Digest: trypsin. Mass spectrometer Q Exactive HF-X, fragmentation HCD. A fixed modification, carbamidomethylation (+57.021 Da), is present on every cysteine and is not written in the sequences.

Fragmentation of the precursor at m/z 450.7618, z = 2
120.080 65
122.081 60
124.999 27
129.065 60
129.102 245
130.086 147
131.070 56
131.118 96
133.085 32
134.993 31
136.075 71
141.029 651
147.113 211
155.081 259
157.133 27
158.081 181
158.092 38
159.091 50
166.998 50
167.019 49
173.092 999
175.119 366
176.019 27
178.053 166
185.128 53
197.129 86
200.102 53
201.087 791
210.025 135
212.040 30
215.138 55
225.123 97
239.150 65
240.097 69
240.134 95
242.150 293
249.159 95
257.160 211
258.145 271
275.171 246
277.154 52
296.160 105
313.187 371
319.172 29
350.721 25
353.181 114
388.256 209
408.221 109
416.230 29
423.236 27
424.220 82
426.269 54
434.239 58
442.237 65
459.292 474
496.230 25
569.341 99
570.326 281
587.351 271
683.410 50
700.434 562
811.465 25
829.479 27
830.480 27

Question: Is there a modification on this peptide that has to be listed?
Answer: No reportable modification.

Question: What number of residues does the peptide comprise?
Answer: The peptide has 8 residues.

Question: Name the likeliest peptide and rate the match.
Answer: AELQALQK (99%)

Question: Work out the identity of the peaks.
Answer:
ion	m/z
a2	173.092
b2	201.087
y6	700.434
y4	459.292
internal LQA	313.187
internal LQ	242.150
y5-NH3	570.326
y2-NH3	258.145
y5	587.351
y2	275.171
y1-H2O	129.102
y2-H2O	257.160
y1	147.113
y3	388.256
y1-NH3	130.086
b3-H2O	296.160
b4-H2O	424.220
internal LQAL	426.269
internal QA	200.102
internal AL	185.128
y6-NH3	683.410
internal AL-CO	157.133
y7 13C	830.480
y7	829.479
y6++	350.721
y7-H2O	811.465

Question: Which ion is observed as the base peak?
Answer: m/z 173.092 is due to a2, that is, the first 2 residues (AE), charge 1+, minus CO.